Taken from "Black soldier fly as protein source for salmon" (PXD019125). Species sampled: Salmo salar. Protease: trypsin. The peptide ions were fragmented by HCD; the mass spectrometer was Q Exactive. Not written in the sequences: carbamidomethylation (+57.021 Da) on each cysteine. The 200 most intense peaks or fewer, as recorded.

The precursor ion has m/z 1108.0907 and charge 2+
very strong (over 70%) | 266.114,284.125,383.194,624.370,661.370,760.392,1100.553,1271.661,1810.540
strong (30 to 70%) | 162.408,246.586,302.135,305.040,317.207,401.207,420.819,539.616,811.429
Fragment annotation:
mz,ion
661.370,y6
302.135,b3 +[Acetyl]-ATS
401.207,b4 +V
1100.553,b11
284.125,b3-H2O
383.194,b4-H2O
624.370,b6-H2O
Shortlist:
1. [Acetyl]-ATSVKLNTGADMPILGLGTWK - low